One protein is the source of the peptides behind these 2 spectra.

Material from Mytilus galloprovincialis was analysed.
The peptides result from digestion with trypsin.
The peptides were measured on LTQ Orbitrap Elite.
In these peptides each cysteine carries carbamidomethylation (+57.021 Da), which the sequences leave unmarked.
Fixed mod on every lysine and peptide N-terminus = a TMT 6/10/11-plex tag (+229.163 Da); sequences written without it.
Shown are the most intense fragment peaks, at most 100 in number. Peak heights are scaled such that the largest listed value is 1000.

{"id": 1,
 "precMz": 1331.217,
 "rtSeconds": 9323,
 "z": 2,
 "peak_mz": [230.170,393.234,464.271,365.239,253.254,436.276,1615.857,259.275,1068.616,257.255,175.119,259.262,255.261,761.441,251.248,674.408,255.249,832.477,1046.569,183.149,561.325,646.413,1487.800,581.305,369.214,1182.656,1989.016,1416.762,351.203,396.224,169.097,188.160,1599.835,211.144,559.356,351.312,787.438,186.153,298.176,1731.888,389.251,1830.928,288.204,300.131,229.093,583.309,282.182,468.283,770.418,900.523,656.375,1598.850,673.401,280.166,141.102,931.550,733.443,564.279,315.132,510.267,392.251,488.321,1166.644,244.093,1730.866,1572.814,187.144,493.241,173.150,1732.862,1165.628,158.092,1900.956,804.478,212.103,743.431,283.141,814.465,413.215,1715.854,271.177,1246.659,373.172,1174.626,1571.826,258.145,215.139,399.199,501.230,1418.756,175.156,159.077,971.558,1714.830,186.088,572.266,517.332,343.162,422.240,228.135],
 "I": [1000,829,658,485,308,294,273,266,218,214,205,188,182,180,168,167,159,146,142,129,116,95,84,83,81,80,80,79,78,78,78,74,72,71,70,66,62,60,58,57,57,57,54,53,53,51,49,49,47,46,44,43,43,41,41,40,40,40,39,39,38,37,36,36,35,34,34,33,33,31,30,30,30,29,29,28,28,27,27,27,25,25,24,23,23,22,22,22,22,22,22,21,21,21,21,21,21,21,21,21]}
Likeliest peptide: YAPISAVDQASFNPALNNAVTLR
Probability correct: 99%
Identified fragments:
internal-AP-CO: 141.102
y1-NH3: 158.092
internal-SA: 159.077
internal-AP: 169.097
y1: 175.119
internal-PI-CO: 183.149
internal-NA: 186.088
internal-TL-CO: 187.144
internal-PI: 211.144
internal-NP: 212.103
internal-TL: 215.139
internal-LN: 228.135
internal-NN: 229.093
whole tag: 230.170
internal-DQ: 244.093
internal-SAV: 258.145
y2-NH3: 271.177
internal-PIS-H2O: 280.166
internal-API: 282.182
internal-NPA: 283.141
y2: 288.204
internal-PIS: 298.176
internal-NNA: 300.131
internal-DQA: 315.132
internal-VDQ: 343.162
a1: 365.239
internal-APIS: 369.214
internal-SAVD: 373.172
y3: 389.251
b1: 393.234
internal-NPAL: 396.224
internal-NNAV: 399.199
internal-ALNN: 413.215
a2: 436.276
b2: 464.271
internal-PISAV: 468.283
y4: 488.321
internal-PALNN: 510.267
y5: 559.356
b3: 561.325
internal-PALNNA: 581.305
internal-PISAVD: 583.309
a4: 646.413
y6-NH3: 656.375
y6: 673.401
b4: 674.408
a5: 733.443
b5-H2O: 743.431
b5: 761.441
y7-NH3: 770.418
y7: 787.438
a6: 804.478
b6-H2O: 814.465
b6: 832.477
y8: 900.523
b7: 931.550
y9: 971.558
b8: 1046.569
y10: 1068.616
y11-NH3: 1165.628
b9: 1174.626
y11: 1182.656
y13: 1416.762
y14: 1487.800
y15: 1615.857
y16: 1730.866
b17: 1989.016

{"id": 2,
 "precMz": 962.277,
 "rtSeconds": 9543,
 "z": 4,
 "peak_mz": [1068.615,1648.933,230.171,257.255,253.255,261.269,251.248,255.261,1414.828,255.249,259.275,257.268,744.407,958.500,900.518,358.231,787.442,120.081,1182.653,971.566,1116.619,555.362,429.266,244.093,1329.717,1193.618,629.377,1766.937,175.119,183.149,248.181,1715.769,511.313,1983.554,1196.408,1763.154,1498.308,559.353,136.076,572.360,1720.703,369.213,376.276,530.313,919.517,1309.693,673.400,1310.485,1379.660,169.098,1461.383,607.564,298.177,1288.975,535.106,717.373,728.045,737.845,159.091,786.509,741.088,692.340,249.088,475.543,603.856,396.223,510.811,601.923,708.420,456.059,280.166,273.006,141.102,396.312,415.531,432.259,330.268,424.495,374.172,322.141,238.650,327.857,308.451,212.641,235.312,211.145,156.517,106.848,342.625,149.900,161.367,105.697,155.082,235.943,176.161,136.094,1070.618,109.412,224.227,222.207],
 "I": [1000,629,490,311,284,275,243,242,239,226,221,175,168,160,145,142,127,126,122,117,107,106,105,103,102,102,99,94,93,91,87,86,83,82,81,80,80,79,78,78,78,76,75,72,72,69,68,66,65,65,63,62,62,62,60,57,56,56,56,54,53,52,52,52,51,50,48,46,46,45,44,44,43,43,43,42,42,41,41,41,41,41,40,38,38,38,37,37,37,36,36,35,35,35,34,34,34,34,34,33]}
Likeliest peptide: QATVDVDVKYAPISAVDQASFNPALNNAVTLR
Probability correct: 99%
Identified fragments:
imm F: 120.081
imm Y: 136.076
y2-NH3 2+: 136.094
y1: 175.119
whole tag: 230.171
internal-PIS-H2O: 280.166
internal-PIS: 298.177
b1: 358.231
internal-APIS: 369.213
internal-NPAL: 396.223
b2: 429.266
b3: 530.313
y5: 559.353
internal-DVK: 572.360
b4: 629.377
y6: 673.400
b5: 744.407
y7: 787.442
y8: 900.518
b7: 958.500
y9: 971.566
y10: 1068.615
y11: 1182.653
y12: 1329.717
b9: 1414.828
b11: 1648.933

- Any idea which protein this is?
  Hemicentin (MGAL_10B047027, A0A8B6FU41).